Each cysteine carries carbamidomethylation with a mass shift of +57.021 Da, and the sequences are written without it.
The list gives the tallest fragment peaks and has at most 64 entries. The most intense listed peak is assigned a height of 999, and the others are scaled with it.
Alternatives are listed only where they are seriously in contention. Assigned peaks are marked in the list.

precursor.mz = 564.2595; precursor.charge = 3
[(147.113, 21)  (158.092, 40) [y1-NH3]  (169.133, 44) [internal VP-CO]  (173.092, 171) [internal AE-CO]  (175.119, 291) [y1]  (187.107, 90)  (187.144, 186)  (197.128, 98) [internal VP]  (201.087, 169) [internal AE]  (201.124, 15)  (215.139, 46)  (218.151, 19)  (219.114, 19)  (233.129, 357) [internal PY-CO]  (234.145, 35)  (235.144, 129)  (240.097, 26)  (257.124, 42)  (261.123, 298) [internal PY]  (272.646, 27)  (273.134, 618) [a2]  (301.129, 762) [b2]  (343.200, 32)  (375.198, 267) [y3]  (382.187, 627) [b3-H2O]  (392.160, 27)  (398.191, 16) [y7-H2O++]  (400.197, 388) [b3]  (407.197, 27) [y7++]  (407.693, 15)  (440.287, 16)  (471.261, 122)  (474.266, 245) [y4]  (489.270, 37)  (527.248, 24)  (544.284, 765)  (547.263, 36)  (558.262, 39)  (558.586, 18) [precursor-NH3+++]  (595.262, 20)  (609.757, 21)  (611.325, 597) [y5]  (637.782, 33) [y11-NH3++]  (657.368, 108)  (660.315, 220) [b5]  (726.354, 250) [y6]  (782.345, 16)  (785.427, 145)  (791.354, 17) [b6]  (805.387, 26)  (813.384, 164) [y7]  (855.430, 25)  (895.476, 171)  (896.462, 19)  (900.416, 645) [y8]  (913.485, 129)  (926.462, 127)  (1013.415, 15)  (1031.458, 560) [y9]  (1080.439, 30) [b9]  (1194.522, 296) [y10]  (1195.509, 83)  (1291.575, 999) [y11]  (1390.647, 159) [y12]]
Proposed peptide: HYVPYMSSDHVAER - 99%
Calculated monoisotopic mass: 1689.7569 Da
Cleavages seen: 11 of 13
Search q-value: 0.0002
Source protein: RNA helicase (CELE_Y94H6A.5, Q688Z3)
Location: 611-624

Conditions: Species sampled: Caenorhabditis elegans. Whole-worm lysate pulldown with biotinylated modified RNA baits; TCEP reduction, iodoacetamide alkylation, Lys-C/trypsin digestion, C18 desalting; nano RP-LC (50 cm EASY-Spray C18, 4 h gradient) on Q Exactive, DDA top-15 HCD; MaxQuant, iBAQ. Conditions of this sample: material: whole worm lysate, RNA bait pulldown; time: gravid adult; medium: NGM plates with E. coli HB101. Digestion enzyme: trypsin. Spectrometer: Q Exactive. Fragment peaks have been charge-reduced to 1+ wherever their charge could be determined.